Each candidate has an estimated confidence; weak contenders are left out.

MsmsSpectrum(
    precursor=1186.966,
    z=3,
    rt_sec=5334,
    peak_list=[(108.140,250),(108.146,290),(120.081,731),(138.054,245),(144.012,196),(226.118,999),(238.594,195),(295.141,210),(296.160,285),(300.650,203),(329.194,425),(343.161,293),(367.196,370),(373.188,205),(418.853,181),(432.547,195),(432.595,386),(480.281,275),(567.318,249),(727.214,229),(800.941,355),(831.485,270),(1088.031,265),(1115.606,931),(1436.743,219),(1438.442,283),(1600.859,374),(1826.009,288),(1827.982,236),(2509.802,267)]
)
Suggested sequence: LLLQDSEEPAAPPTAISPQPGAFLGLDQFLLGPR
ID confidence: 0.60
Close rivals: none of these [0.40]
Observed mass: 3557.876 Da
Peaks accounted for: [(120.081, "imm(F)"), (226.118, "internal PGA"), (296.160, "internal PPT"), (329.194, "y3"), (367.196, "internal APPT"), (480.281, "internal PPTAI"), (800.941, "y15++"), (1115.606, "y10"), (1436.743, "y28-NH3++"), (1600.859, "y15"), (1826.009, "y17")]

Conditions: Organism of origin: Mus musculus. Hippocampi homogenised in 25 mM ammonium bicarbonate, digested in-solution with trypsin, and analysed by label-free LC-MS/MS on a Q Exactive. Sample conditions: strain: C57BL/6J; material: hippocampus; time: 7 days after status epilepticus induction. Protein digestion was performed with trypsin. The mass spectrometer used for acquisition was Q Exactive.